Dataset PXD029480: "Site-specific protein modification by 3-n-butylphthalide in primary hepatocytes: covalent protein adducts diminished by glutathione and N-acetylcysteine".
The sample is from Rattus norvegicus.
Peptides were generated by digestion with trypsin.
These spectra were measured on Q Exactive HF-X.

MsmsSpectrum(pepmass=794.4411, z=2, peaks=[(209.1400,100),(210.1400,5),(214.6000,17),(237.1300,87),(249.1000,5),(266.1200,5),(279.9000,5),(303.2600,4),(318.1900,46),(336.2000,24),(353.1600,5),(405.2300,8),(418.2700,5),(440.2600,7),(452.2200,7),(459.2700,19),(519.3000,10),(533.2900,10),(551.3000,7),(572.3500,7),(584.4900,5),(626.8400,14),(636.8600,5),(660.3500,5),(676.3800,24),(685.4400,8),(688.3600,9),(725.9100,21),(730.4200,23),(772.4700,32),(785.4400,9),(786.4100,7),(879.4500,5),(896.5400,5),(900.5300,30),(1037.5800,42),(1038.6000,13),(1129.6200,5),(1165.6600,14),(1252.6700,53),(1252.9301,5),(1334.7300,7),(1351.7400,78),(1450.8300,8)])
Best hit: HVVSQHQSLLGNIR [99%]
PTMs: none; Chemical formula: C68H114N24O20; Calculated mass: 1586.8641 Da; Cleavages seen: 10 of 13; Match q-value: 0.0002; Cleavage: one end was not made by the enzyme
Peaks accounted for: a2 = 209.1400, b2 = 237.1300, y12 = 1351.7400, y11 = 1252.6700, b3-H2O = 318.1900, y9 = 1037.5800, y7 = 772.4700, y8 = 900.5300, b3 = 336.2000, y12^2 = 676.3800, y13^2 = 725.9100, y4 = 459.2700, y10 = 1165.6600, y11^2 = 626.8400, b5-H2O = 533.2900, y9^2 = 519.3000, p-H2O^2 = 785.4400, b6 = 688.3600, y6 = 685.4400, y13 = 1450.8300, b4-H2O = 405.2300, y5 = 572.3500, b5 = 551.3000, y12-NH3 = 1334.7300, b8^2 = 452.2200, int(SQH) = 353.1600, b10 = 1129.6200